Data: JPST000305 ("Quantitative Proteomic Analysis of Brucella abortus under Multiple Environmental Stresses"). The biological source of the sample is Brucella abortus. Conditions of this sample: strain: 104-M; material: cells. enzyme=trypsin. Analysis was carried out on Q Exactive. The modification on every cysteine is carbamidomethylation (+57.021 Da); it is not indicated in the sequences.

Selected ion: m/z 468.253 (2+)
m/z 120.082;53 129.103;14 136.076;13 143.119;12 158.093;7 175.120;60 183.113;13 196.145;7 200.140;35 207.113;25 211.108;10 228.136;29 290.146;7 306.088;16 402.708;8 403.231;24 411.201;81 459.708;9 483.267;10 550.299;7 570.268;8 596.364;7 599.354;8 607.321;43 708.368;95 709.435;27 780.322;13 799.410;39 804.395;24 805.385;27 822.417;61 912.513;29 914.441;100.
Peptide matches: {"INTGFLDR": "99%"}
Calculated monoisotopic mass: 934.4872 Da; Share of listed intensity explained: 53%; Source protein: Malate synthase G (glcB, Q57BM8); Observed mass: 934.491 Da; Cleavage: one end was not made by the enzyme; Stretches of unproven order: none
Ions assigned:
F immonium	120.082
y1-NH3	158.093
y1	175.120
a2	200.140
b2-NH3	211.108
b2	228.136
y2	290.146
y7-H2O^2	402.708
y3	403.231
y4	550.299
y5	607.321
y6	708.368
y7-H2O	804.395
y7-NH3	805.385
y7	822.417